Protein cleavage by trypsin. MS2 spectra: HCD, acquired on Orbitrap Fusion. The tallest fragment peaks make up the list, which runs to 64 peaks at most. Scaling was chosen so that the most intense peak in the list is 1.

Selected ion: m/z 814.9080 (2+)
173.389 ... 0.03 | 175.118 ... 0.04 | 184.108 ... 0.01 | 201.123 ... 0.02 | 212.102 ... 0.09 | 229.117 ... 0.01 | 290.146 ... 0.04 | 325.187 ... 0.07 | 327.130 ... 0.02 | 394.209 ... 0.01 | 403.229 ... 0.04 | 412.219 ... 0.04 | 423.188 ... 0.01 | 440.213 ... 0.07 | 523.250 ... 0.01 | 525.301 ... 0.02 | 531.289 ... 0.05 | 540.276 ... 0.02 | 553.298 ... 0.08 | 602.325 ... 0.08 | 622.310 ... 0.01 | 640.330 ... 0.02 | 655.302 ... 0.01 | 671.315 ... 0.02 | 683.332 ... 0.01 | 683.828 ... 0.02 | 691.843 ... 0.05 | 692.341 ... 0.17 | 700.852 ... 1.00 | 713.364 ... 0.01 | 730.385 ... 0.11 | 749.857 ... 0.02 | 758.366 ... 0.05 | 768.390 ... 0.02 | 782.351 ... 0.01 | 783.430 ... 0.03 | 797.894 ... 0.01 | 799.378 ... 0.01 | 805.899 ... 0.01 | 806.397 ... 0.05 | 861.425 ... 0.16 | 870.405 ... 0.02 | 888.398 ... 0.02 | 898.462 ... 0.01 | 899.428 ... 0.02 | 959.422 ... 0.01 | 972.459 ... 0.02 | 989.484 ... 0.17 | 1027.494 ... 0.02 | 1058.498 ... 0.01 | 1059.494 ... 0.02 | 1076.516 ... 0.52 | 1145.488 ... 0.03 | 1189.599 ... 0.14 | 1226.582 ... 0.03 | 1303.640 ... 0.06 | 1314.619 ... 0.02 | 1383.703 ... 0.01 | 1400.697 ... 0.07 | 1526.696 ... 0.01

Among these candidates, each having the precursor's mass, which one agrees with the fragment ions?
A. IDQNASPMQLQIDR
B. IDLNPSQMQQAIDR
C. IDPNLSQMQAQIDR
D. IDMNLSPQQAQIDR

Chosen: C (IDPNLSQMQAQIDR). The number of matched b and y ions is 9 for A, 18 for B, 22 for C and 13 for D.

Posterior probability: 0.99
Peak assignments:
175.118  y1+
184.108  int. PN-CO
201.123  a2+
212.102  int. PN
229.117  b2+
290.146  y2+
325.187  int. PNL
327.130  int. DPN
403.229  y3+
412.219  a4+
423.188  b4-NH3+
440.213  b4+
525.301  a5+
531.289  y4+
540.276  int. PNLSQ
553.298  b5+
602.325  y5+
640.330  b6+
671.315  int. PNLSQM
691.843  y12-H2O++
692.341  y12-NH3++
700.852  y12++
713.364  y6-NH3+
730.385  y6+
749.857  y13-NH3++
758.366  y13++
768.390  b7+
805.899  parent-H2O++
806.397  parent-NH3++
861.425  y7+
899.428  b8+
972.459  y8-NH3+
989.484  y8+
1027.494  b9+
1058.498  y9-H2O+
1059.494  y9-NH3+
1076.516  y9+
1189.599  y10+
1226.582  b11+
1303.640  y11+
1400.697  y12+